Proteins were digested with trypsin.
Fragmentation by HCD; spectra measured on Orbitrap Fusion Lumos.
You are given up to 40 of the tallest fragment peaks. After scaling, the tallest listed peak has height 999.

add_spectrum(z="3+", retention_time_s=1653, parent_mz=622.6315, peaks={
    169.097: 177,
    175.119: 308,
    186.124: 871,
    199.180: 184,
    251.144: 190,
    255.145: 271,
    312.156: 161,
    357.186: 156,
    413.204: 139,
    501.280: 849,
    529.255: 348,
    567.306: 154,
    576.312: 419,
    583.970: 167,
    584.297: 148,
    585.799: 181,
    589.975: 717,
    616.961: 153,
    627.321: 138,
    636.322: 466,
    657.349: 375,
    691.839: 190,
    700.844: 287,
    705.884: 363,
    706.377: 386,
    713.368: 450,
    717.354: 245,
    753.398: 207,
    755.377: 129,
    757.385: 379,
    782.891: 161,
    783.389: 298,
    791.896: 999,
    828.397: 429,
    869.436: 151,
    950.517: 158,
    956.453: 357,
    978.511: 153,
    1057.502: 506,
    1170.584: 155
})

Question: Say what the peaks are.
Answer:
m/z 175.12: y1
m/z 576.31: y5
m/z 713.37: y6
m/z 357.19: y6++
m/z 828.40: y7
m/z 956.45: y8
m/z 1057.50: y9
m/z 529.26: y9++
m/z 1170.58: y10
m/z 585.80: y10++
m/z 636.32: y11++
m/z 700.84: y12++
m/z 757.39: y13++
m/z 186.12: b2
m/z 627.32: y11-H2O++
m/z 691.84: y12-H2O++
m/z 791.90: y14-H3PO4++
m/z 169.10: b2-NH3
m/z 255.15: b3-H3PO4
m/z 589.98: precursor-H3PO4+++
m/z 616.96: precursor-NH3+++

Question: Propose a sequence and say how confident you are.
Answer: GKS[Phospho]LETLTQDHSNTVR
Posterior probability: 0.98

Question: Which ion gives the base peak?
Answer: The identity of the m/z 791.896 peak is y14-H3PO4++: the last 14 residues (SLETLTQDHSNTVR), charge 2+ after loss of phosphoric acid.